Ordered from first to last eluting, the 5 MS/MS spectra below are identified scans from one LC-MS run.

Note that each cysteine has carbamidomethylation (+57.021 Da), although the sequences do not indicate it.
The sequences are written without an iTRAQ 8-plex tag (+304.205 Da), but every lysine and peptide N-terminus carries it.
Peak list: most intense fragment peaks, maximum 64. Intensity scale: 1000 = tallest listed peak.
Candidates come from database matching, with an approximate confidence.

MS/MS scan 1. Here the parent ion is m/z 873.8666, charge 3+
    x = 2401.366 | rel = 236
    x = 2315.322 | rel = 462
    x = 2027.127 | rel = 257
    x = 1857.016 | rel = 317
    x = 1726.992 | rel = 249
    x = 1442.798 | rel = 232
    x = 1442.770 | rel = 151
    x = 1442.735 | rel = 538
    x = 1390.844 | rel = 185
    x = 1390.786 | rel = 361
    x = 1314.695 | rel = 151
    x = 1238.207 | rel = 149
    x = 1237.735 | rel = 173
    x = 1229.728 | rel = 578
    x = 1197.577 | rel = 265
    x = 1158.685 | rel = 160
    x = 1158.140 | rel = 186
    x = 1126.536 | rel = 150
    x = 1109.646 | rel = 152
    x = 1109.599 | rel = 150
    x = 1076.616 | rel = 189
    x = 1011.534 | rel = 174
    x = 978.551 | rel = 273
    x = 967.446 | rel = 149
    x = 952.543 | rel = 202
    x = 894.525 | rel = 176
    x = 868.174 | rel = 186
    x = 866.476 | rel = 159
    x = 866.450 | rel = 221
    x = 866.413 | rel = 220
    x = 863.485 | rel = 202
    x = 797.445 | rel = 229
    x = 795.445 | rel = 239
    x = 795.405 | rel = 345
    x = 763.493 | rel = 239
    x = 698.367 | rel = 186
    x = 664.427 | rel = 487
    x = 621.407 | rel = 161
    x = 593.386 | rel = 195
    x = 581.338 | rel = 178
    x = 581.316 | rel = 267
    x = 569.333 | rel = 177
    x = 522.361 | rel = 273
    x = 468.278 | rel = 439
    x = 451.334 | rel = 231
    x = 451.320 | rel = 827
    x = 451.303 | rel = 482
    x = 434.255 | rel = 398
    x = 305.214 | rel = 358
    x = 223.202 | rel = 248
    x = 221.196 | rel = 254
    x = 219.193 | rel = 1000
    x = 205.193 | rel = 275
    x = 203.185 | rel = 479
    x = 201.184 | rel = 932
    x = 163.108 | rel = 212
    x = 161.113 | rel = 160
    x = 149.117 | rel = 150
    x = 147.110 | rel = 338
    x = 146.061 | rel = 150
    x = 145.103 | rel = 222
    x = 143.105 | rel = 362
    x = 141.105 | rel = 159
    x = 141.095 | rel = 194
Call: YTEVKPALTNMVAAAK
Posterior probability: 99%
Peak assignments:
    x = 2401.366 | rel = 236 | id = ?
    x = 2315.322 | rel = 462 | id = ?
    x = 2027.127 | rel = 257 | id = b13
    x = 1857.016 | rel = 317 | id = b11
    x = 1726.992 | rel = 249 | id = ?
    x = 1442.798 | rel = 232 | id = ?
    x = 1442.770 | rel = 151 | id = ?
    x = 1442.735 | rel = 538 | id = ?
    x = 1390.844 | rel = 185 | id = ?
    x = 1390.786 | rel = 361 | id = y11
    x = 1314.695 | rel = 151 | id = ?
    x = 1238.207 | rel = 149 | id = ?
    x = 1237.735 | rel = 173 | id = ?
    x = 1229.728 | rel = 578 | id = b5
    x = 1197.577 | rel = 265 | id = ?
    x = 1158.685 | rel = 160 | id = ?
    x = 1158.140 | rel = 186 | id = ?
    x = 1126.536 | rel = 150 | id = ?
    x = 1109.646 | rel = 152 | id = y8
    x = 1109.599 | rel = 150 | id = ?
    x = 1076.616 | rel = 189 | id = y15²⁺
    x = 1011.534 | rel = 174 | id = ?
    x = 978.551 | rel = 273 | id = b12²⁺
    x = 967.446 | rel = 149 | id = ?
    x = 952.543 | rel = 202 | id = ?
    x = 894.525 | rel = 176 | id = y6
    x = 868.174 | rel = 186 | id = precursor-NH3³⁺
    x = 866.476 | rel = 159 | id = ?
    x = 866.450 | rel = 221 | id = ?
    x = 866.413 | rel = 220 | id = ?
    x = 863.485 | rel = 202 | id = b10²⁺
    x = 797.445 | rel = 229 | id = b4
    x = 795.445 | rel = 239 | id = ?
    x = 795.405 | rel = 345 | id = ?
    x = 763.493 | rel = 239 | id = y5
    x = 698.367 | rel = 186 | id = b3
    x = 664.427 | rel = 487 | id = y4
    x = 621.407 | rel = 161 | id = ?
    x = 593.386 | rel = 195 | id = y3
    x = 581.338 | rel = 178 | id = ?
    x = 581.316 | rel = 267 | id = ?
    x = 569.333 | rel = 177 | id = b2
    x = 522.361 | rel = 273 | id = y2
    x = 468.278 | rel = 439 | id = b1
    x = 451.334 | rel = 231 | id = ?
    x = 451.320 | rel = 827 | id = y1
    x = 451.303 | rel = 482 | id = ?
    x = 434.255 | rel = 398 | id = ?
    x = 305.214 | rel = 358 | id = whole tag
    x = 223.202 | rel = 248 | id = ?
    x = 221.196 | rel = 254 | id = ?
    x = 219.193 | rel = 1000 | id = ?
    x = 205.193 | rel = 275 | id = ?
    x = 203.185 | rel = 479 | id = ?
    x = 201.184 | rel = 932 | id = ?
    x = 163.108 | rel = 212 | id = ?
    x = 161.113 | rel = 160 | id = ?
    x = 149.117 | rel = 150 | id = ?
    x = 147.110 | rel = 338 | id = ?
    x = 146.061 | rel = 150 | id = ?
    x = 145.103 | rel = 222 | id = ?
    x = 143.105 | rel = 362 | id = ?
    x = 141.105 | rel = 159 | id = ?
    x = 141.095 | rel = 194 | id = ?
Probably mixed in: EFVDAMEAVK [z=2] - b2 581.316, b5 866.450, y6 952.543, b7 1126.536, b8 1197.577

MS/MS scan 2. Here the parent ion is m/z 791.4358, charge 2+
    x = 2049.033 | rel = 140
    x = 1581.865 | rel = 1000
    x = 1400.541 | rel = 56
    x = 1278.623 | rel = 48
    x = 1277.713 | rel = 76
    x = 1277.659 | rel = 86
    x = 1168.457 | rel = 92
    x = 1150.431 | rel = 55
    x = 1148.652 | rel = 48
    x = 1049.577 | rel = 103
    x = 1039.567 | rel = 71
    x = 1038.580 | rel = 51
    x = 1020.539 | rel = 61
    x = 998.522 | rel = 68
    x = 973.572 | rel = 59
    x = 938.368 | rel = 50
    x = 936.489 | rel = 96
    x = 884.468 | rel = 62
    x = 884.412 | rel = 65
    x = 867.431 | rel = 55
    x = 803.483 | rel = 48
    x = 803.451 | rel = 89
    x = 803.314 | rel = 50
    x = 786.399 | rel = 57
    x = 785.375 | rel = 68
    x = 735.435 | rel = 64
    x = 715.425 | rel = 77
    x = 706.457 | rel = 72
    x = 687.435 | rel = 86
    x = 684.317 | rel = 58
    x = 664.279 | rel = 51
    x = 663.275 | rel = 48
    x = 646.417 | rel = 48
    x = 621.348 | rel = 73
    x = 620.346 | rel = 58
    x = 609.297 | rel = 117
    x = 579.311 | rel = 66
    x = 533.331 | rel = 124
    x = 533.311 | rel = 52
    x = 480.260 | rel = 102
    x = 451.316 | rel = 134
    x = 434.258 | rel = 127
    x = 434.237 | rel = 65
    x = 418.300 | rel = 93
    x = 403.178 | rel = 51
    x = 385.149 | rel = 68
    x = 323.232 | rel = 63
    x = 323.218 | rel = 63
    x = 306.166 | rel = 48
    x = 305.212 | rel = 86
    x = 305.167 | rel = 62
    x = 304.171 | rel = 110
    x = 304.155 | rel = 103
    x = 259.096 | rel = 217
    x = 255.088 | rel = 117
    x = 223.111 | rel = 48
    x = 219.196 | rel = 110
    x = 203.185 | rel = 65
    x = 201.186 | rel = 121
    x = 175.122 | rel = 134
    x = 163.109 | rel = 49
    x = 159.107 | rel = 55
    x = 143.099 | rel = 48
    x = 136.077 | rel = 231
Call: EVLIVDEFTGR
Posterior probability: 90%
Peak assignments:
    x = 2049.033 | rel = 140 | id = ?
    x = 1581.865 | rel = 1000 | id = ?
    x = 1400.541 | rel = 56 | id = ?
    x = 1278.623 | rel = 48 | id = ?
    x = 1277.713 | rel = 76 | id = ?
    x = 1277.659 | rel = 86 | id = ?
    x = 1168.457 | rel = 92 | id = ?
    x = 1150.431 | rel = 55 | id = ?
    x = 1148.652 | rel = 48 | id = y10
    x = 1049.577 | rel = 103 | id = y9
    x = 1039.567 | rel = 71 | id = ?
    x = 1038.580 | rel = 51 | id = ?
    x = 1020.539 | rel = 61 | id = ?
    x = 998.522 | rel = 68 | id = ?
    x = 973.572 | rel = 59 | id = b6
    x = 938.368 | rel = 50 | id = ?
    x = 936.489 | rel = 96 | id = y8
    x = 884.468 | rel = 62 | id = ?
    x = 884.412 | rel = 65 | id = ?
    x = 867.431 | rel = 55 | id = ?
    x = 803.483 | rel = 48 | id = ?
    x = 803.451 | rel = 89 | id = ?
    x = 803.314 | rel = 50 | id = ?
    x = 786.399 | rel = 57 | id = ?
    x = 785.375 | rel = 68 | id = ?
    x = 735.435 | rel = 64 | id = ?
    x = 715.425 | rel = 77 | id = ?
    x = 706.457 | rel = 72 | id = ?
    x = 687.435 | rel = 86 | id = ?
    x = 684.317 | rel = 58 | id = ?
    x = 664.279 | rel = 51 | id = ?
    x = 663.275 | rel = 48 | id = ?
    x = 646.417 | rel = 48 | id = b3
    x = 621.348 | rel = 73 | id = ?
    x = 620.346 | rel = 58 | id = ?
    x = 609.297 | rel = 117 | id = y5
    x = 579.311 | rel = 66 | id = ?
    x = 533.331 | rel = 124 | id = b2
    x = 533.311 | rel = 52 | id = ?
    x = 480.260 | rel = 102 | id = y4
    x = 451.316 | rel = 134 | id = ?
    x = 434.258 | rel = 127 | id = b1
    x = 434.237 | rel = 65 | id = ?
    x = 418.300 | rel = 93 | id = ?
    x = 403.178 | rel = 51 | id = ?
    x = 385.149 | rel = 68 | id = ?
    x = 323.232 | rel = 63 | id = ?
    x = 323.218 | rel = 63 | id = ?
    x = 306.166 | rel = 48 | id = ?
    x = 305.212 | rel = 86 | id = ?
    x = 305.167 | rel = 62 | id = ?
    x = 304.171 | rel = 110 | id = ?
    x = 304.155 | rel = 103 | id = ?
    x = 259.096 | rel = 217 | id = ?
    x = 255.088 | rel = 117 | id = ?
    x = 223.111 | rel = 48 | id = ?
    x = 219.196 | rel = 110 | id = ?
    x = 203.185 | rel = 65 | id = ?
    x = 201.186 | rel = 121 | id = ?
    x = 175.122 | rel = 134 | id = y1
    x = 163.109 | rel = 49 | id = ?
    x = 159.107 | rel = 55 | id = ?
    x = 143.099 | rel = 48 | id = ?
    x = 136.077 | rel = 231 | id = ?

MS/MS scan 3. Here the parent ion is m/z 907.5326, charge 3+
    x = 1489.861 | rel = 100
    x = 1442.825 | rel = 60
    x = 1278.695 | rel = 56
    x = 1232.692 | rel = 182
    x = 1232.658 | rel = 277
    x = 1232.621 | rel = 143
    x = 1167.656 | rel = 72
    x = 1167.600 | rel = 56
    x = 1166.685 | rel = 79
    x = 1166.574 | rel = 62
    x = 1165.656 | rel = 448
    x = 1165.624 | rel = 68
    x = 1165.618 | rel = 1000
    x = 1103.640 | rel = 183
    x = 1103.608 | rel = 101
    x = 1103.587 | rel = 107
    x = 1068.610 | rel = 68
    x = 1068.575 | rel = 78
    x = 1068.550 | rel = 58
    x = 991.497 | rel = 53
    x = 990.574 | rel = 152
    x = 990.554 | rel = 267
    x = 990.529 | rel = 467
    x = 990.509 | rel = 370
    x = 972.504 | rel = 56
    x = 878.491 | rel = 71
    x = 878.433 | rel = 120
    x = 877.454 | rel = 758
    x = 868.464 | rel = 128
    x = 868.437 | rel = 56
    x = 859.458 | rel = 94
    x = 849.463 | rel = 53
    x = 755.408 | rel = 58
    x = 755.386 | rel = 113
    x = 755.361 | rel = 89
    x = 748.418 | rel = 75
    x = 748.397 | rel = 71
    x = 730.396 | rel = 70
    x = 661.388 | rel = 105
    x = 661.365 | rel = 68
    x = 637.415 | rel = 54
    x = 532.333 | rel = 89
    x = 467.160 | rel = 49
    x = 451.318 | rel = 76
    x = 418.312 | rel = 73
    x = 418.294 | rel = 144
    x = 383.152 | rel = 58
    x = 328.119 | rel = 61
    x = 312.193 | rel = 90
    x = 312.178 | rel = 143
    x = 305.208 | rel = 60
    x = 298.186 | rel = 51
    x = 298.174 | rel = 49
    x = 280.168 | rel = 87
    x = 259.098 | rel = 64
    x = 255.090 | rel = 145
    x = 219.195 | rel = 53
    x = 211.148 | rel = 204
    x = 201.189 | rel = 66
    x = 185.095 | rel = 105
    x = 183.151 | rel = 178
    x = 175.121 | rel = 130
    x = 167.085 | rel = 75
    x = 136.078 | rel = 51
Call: LNESEIIEPLIPSILSNLEHR
Posterior probability: 99%
Peak assignments:
    x = 1489.861 | rel = 100 | id = ?
    x = 1442.825 | rel = 60 | id = b10
    x = 1278.695 | rel = 56 | id = y11
    x = 1232.692 | rel = 182 | id = ?
    x = 1232.658 | rel = 277 | id = b8
    x = 1232.621 | rel = 143 | id = ?
    x = 1167.656 | rel = 72 | id = ?
    x = 1167.600 | rel = 56 | id = ?
    x = 1166.685 | rel = 79 | id = ?
    x = 1166.574 | rel = 62 | id = ?
    x = 1165.656 | rel = 448 | id = ?
    x = 1165.624 | rel = 68 | id = y10
    x = 1165.618 | rel = 1000 | id = ?
    x = 1103.640 | rel = 183 | id = b7
    x = 1103.608 | rel = 101 | id = ?
    x = 1103.587 | rel = 107 | id = ?
    x = 1068.610 | rel = 68 | id = ?
    x = 1068.575 | rel = 78 | id = y9
    x = 1068.550 | rel = 58 | id = ?
    x = 991.497 | rel = 53 | id = ?
    x = 990.574 | rel = 152 | id = ?
    x = 990.554 | rel = 267 | id = ?
    x = 990.529 | rel = 467 | id = b6
    x = 990.509 | rel = 370 | id = ?
    x = 972.504 | rel = 56 | id = ?
    x = 878.491 | rel = 71 | id = ?
    x = 878.433 | rel = 120 | id = ?
    x = 877.454 | rel = 758 | id = b5
    x = 868.464 | rel = 128 | id = y7
    x = 868.437 | rel = 56 | id = ?
    x = 859.458 | rel = 94 | id = b5-H2O
    x = 849.463 | rel = 53 | id = a5
    x = 755.408 | rel = 58 | id = ?
    x = 755.386 | rel = 113 | id = y6
    x = 755.361 | rel = 89 | id = ?
    x = 748.418 | rel = 75 | id = b4
    x = 748.397 | rel = 71 | id = ?
    x = 730.396 | rel = 70 | id = b4-H2O
    x = 661.388 | rel = 105 | id = b3
    x = 661.365 | rel = 68 | id = ?
    x = 637.415 | rel = 54 | id = ?
    x = 532.333 | rel = 89 | id = b2
    x = 467.160 | rel = 49 | id = ?
    x = 451.318 | rel = 76 | id = ?
    x = 418.312 | rel = 73 | id = ?
    x = 418.294 | rel = 144 | id = b1
    x = 383.152 | rel = 58 | id = ?
    x = 328.119 | rel = 61 | id = ?
    x = 312.193 | rel = 90 | id = ?
    x = 312.178 | rel = 143 | id = y2
    x = 305.208 | rel = 60 | id = ?
    x = 298.186 | rel = 51 | id = ?
    x = 298.174 | rel = 49 | id = internal-IPS
    x = 280.168 | rel = 87 | id = internal-IPS-H2O
    x = 259.098 | rel = 64 | id = ?
    x = 255.090 | rel = 145 | id = ?
    x = 219.195 | rel = 53 | id = ?
    x = 211.148 | rel = 204 | id = ?
    x = 201.189 | rel = 66 | id = ?
    x = 185.095 | rel = 105 | id = ?
    x = 183.151 | rel = 178 | id = ?
    x = 175.121 | rel = 130 | id = y1
    x = 167.085 | rel = 75 | id = ?
    x = 136.078 | rel = 51 | id = ?

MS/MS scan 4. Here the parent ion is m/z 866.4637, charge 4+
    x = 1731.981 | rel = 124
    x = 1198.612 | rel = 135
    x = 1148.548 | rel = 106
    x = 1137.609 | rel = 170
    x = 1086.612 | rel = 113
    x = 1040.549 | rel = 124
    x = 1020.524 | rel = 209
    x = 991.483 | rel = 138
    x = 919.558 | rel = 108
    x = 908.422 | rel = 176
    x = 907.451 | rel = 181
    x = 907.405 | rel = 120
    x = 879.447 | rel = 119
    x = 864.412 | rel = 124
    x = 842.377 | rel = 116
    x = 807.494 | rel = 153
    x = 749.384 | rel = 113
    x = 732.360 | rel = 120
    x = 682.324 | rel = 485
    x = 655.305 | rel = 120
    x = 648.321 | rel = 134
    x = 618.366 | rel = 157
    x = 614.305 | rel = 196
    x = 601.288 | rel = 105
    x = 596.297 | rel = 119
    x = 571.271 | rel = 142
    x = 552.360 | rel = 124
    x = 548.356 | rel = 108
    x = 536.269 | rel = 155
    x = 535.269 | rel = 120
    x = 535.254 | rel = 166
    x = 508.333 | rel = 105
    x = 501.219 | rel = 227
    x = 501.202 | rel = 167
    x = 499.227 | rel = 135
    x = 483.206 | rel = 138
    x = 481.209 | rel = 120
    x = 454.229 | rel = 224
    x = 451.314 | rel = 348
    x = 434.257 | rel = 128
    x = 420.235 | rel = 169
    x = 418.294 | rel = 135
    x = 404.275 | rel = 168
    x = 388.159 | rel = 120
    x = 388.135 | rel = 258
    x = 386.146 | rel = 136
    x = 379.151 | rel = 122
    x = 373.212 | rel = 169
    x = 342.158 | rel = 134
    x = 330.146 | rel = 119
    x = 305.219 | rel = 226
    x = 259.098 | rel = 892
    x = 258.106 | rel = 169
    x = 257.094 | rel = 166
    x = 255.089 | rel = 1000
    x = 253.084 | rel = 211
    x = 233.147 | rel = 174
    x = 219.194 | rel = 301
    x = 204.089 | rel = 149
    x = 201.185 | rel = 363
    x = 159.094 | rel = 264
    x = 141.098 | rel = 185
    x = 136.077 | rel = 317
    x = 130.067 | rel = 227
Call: DDFPQLQFEAAWALTNIASGTSENTK
Posterior probability: 90%
Peak assignments:
    x = 1731.981 | rel = 124 | id = ?
    x = 1198.612 | rel = 135 | id = y9
    x = 1148.548 | rel = 106 | id = ?
    x = 1137.609 | rel = 170 | id = ?
    x = 1086.612 | rel = 113 | id = ?
    x = 1040.549 | rel = 124 | id = y7
    x = 1020.524 | rel = 209 | id = b6
    x = 991.483 | rel = 138 | id = ?
    x = 919.558 | rel = 108 | id = ?
    x = 908.422 | rel = 176 | id = ?
    x = 907.451 | rel = 181 | id = ?
    x = 907.405 | rel = 120 | id = ?
    x = 879.447 | rel = 119 | id = ?
    x = 864.412 | rel = 124 | id = ?
    x = 842.377 | rel = 116 | id = ?
    x = 807.494 | rel = 153 | id = ?
    x = 749.384 | rel = 113 | id = ?
    x = 732.360 | rel = 120 | id = ?
    x = 682.324 | rel = 485 | id = b3
    x = 655.305 | rel = 120 | id = ?
    x = 648.321 | rel = 134 | id = ?
    x = 618.366 | rel = 157 | id = ?
    x = 614.305 | rel = 196 | id = ?
    x = 601.288 | rel = 105 | id = ?
    x = 596.297 | rel = 119 | id = ?
    x = 571.271 | rel = 142 | id = ?
    x = 552.360 | rel = 124 | id = y2
    x = 548.356 | rel = 108 | id = ?
    x = 536.269 | rel = 155 | id = ?
    x = 535.269 | rel = 120 | id = b2
    x = 535.254 | rel = 166 | id = ?
    x = 508.333 | rel = 105 | id = ?
    x = 501.219 | rel = 227 | id = ?
    x = 501.202 | rel = 167 | id = ?
    x = 499.227 | rel = 135 | id = ?
    x = 483.206 | rel = 138 | id = ?
    x = 481.209 | rel = 120 | id = ?
    x = 454.229 | rel = 224 | id = ?
    x = 451.314 | rel = 348 | id = y1
    x = 434.257 | rel = 128 | id = ?
    x = 420.235 | rel = 169 | id = b1
    x = 418.294 | rel = 135 | id = ?
    x = 404.275 | rel = 168 | id = ?
    x = 388.159 | rel = 120 | id = ?
    x = 388.135 | rel = 258 | id = ?
    x = 386.146 | rel = 136 | id = ?
    x = 379.151 | rel = 122 | id = ?
    x = 373.212 | rel = 169 | id = ?
    x = 342.158 | rel = 134 | id = ?
    x = 330.146 | rel = 119 | id = ?
    x = 305.219 | rel = 226 | id = ?
    x = 259.098 | rel = 892 | id = ?
    x = 258.106 | rel = 169 | id = ?
    x = 257.094 | rel = 166 | id = ?
    x = 255.089 | rel = 1000 | id = ?
    x = 253.084 | rel = 211 | id = ?
    x = 233.147 | rel = 174 | id = ?
    x = 219.194 | rel = 301 | id = ?
    x = 204.089 | rel = 149 | id = ?
    x = 201.185 | rel = 363 | id = ?
    x = 159.094 | rel = 264 | id = imm W
    x = 141.098 | rel = 185 | id = ?
    x = 136.077 | rel = 317 | id = ?
    x = 130.067 | rel = 227 | id = ?

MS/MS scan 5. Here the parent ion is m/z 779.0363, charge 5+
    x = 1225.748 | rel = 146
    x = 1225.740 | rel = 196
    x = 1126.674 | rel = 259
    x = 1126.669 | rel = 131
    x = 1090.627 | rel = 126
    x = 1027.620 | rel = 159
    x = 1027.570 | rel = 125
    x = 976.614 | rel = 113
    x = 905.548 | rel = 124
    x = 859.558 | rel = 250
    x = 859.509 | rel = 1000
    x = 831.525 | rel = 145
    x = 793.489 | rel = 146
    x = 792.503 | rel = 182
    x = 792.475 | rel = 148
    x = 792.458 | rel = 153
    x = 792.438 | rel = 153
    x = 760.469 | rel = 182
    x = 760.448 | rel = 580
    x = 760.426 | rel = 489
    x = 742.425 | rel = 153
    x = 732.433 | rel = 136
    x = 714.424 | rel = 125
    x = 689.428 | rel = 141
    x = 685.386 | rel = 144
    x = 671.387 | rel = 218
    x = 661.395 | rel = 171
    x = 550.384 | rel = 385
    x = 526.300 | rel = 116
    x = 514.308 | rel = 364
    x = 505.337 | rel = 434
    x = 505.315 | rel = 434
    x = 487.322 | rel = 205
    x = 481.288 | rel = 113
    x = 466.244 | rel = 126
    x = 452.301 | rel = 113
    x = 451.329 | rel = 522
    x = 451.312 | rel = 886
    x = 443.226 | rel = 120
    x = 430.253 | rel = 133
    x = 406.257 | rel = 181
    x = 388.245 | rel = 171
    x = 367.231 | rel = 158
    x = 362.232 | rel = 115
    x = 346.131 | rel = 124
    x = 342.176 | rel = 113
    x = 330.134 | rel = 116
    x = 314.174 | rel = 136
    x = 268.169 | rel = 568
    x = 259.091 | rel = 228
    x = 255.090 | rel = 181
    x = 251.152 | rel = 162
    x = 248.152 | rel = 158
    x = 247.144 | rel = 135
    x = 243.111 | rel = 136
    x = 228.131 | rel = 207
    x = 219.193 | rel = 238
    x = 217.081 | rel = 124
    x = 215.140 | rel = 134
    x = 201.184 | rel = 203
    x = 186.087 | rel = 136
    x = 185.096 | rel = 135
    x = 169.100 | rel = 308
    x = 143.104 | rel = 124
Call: TVPSAVPAVVFLSGGQSEEEATLNLNAINQVK
Posterior probability: 90%
Peak assignments:
    x = 1225.748 | rel = 146 | id = b10
    x = 1225.740 | rel = 196 | id = ?
    x = 1126.674 | rel = 259 | id = b9
    x = 1126.669 | rel = 131 | id = ?
    x = 1090.627 | rel = 126 | id = ?
    x = 1027.620 | rel = 159 | id = b8
    x = 1027.570 | rel = 125 | id = ?
    x = 976.614 | rel = 113 | id = y6
    x = 905.548 | rel = 124 | id = ?
    x = 859.558 | rel = 250 | id = ?
    x = 859.509 | rel = 1000 | id = b6
    x = 831.525 | rel = 145 | id = a6
    x = 793.489 | rel = 146 | id = ?
    x = 792.503 | rel = 182 | id = ?
    x = 792.475 | rel = 148 | id = y4
    x = 792.458 | rel = 153 | id = ?
    x = 792.438 | rel = 153 | id = ?
    x = 760.469 | rel = 182 | id = ?
    x = 760.448 | rel = 580 | id = b5
    x = 760.426 | rel = 489 | id = ?
    x = 742.425 | rel = 153 | id = ?
    x = 732.433 | rel = 136 | id = ?
    x = 714.424 | rel = 125 | id = ?
    x = 689.428 | rel = 141 | id = ?
    x = 685.386 | rel = 144 | id = ?
    x = 671.387 | rel = 218 | id = ?
    x = 661.395 | rel = 171 | id = ?
    x = 550.384 | rel = 385 | id = y2
    x = 526.300 | rel = 116 | id = ?
    x = 514.308 | rel = 364 | id = ?
    x = 505.337 | rel = 434 | id = b2
    x = 505.315 | rel = 434 | id = ?
    x = 487.322 | rel = 205 | id = b2-H2O
    x = 481.288 | rel = 113 | id = ?
    x = 466.244 | rel = 126 | id = ?
    x = 452.301 | rel = 113 | id = ?
    x = 451.329 | rel = 522 | id = ?
    x = 451.312 | rel = 886 | id = y1
    x = 443.226 | rel = 120 | id = ?
    x = 430.253 | rel = 133 | id = ?
    x = 406.257 | rel = 181 | id = b1
    x = 388.245 | rel = 171 | id = ?
    x = 367.231 | rel = 158 | id = internal-VPAV
    x = 362.232 | rel = 115 | id = ?
    x = 346.131 | rel = 124 | id = ?
    x = 342.176 | rel = 113 | id = internal-NLN
    x = 330.134 | rel = 116 | id = ?
    x = 314.174 | rel = 136 | id = ?
    x = 268.169 | rel = 568 | id = ?
    x = 259.091 | rel = 228 | id = ?
    x = 255.090 | rel = 181 | id = ?
    x = 251.152 | rel = 162 | id = ?
    x = 248.152 | rel = 158 | id = ?
    x = 247.144 | rel = 135 | id = ?
    x = 243.111 | rel = 136 | id = ?
    x = 228.131 | rel = 207 | id = ?
    x = 219.193 | rel = 238 | id = ?
    x = 217.081 | rel = 124 | id = ?
    x = 215.140 | rel = 134 | id = ?
    x = 201.184 | rel = 203 | id = ?
    x = 186.087 | rel = 136 | id = ?
    x = 185.096 | rel = 135 | id = ?
    x = 169.100 | rel = 308 | id = ?
    x = 143.104 | rel = 124 | id = ?

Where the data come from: Sample: Arachis hypogaea. The sample: run type: fraction series; material: shell; extract: high-pH reversed-phase peptide fraction; itraq channels: mixed treatment conditions. Digested with trypsin. Instrument: TripleTOF 5600.